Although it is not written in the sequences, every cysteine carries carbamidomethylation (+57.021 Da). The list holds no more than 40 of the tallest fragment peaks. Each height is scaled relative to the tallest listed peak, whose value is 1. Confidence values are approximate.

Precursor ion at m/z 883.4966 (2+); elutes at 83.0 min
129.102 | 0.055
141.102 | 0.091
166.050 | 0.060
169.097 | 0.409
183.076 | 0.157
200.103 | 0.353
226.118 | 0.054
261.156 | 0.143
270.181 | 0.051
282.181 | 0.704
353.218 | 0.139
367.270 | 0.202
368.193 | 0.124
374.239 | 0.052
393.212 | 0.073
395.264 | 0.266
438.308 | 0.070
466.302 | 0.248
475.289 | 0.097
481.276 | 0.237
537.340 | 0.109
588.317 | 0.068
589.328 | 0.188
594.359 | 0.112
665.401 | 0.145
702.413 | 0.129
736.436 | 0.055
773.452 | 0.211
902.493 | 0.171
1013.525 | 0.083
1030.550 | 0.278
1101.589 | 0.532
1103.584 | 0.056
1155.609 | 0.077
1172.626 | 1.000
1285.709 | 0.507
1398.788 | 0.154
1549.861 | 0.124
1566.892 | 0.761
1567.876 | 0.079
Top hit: AQPALIAAQEALNTLNK
Probability correct: 99%
Precursor mass error: +3.0 ppm
Explained intensity: 91%
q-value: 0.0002
From protein: Male fertility factor kl5 (kl-5, Q5LJN5)
Position in protein: 3225-3241
Protein's organism: Drosophila melanogaster
Stretches of unproven order: A1-Q2, P3-A4, N16-K17
Ion assignments: 261.156 (y2) | 374.239 (y3) | 475.289 (y4) | 589.328 (y5) | 702.413 (y6) | 773.452 (y7) | 902.493 (y8) | 1030.550 (y9) | 1101.589 (y10) | 1172.626 (y11) | 1285.709 (y12) | 1398.788 (y13) | 1566.892 (y15) | 200.103 (b2) | 368.193 (b4) | 481.276 (b5) | 594.359 (b6) | 665.401 (b7) | 736.436 (b8) | 129.102 (y1-H2O) | 1013.525 (y9-NH3) | 1155.609 (y11-NH3) | 1549.861 (y15-NH3) | 183.076 (b2-NH3) | 141.102 (PA-CO internal) | 169.097 (PA internal) | 226.118 (QP internal) | 282.181 (PAL internal) | 395.264 (PALI internal) | 466.302 (PALIA internal) | 537.340 (PALIAA internal)

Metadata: The origin of the sample is Drosophila melanogaster. Sample details: strain: w1118; material: sperm from seminal vesicles; time: 7 days old; medium: cornmeal medium. Proteins were cut into peptides with trypsin. The peptides were measured on Q Exactive.